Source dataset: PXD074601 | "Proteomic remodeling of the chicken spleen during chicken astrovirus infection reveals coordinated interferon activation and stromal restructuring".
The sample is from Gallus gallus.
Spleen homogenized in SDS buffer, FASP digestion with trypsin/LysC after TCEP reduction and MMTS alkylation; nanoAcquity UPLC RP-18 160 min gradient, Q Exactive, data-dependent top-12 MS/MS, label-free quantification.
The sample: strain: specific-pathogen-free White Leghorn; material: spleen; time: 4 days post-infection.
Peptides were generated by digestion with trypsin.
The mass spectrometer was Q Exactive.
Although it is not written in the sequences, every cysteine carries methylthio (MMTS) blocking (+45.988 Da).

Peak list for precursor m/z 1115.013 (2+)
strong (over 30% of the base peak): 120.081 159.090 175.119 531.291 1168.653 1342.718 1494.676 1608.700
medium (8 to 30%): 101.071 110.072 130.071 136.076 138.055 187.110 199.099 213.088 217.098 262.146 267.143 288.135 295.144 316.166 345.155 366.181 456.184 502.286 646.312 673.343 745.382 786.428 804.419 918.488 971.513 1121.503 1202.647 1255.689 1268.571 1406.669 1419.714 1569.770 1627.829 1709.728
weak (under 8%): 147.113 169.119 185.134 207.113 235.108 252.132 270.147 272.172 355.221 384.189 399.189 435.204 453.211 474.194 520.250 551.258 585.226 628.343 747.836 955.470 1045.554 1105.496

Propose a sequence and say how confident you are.
FSVWTNPEFCNLVDGGLER [confident]

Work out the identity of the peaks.
1494.676 = y13, 120.081 = immonium F, 531.291 = y5, 159.090 = immonium W, 175.119 = y1, 1608.700 = y14, 1709.728 = y15, 1268.571 = y11, 316.166 = b3-H2O, 1121.503 = y10, 646.312 = y6, 745.382 = y7, 288.135 = internal-WT, 217.098 = b2-H2O, 520.250 = b4, 747.836 = y13^2+, 235.108 = b2, 955.470 = y9-NH3, 207.113 = a2

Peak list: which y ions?
y1, y5, y6, y7, y10, y11, y13, y14 and y15.

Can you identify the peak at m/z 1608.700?
The signal at m/z 1608.700 is annotated y14: the last 14 residues (NPEFCNLVDGGLER), charge 1+.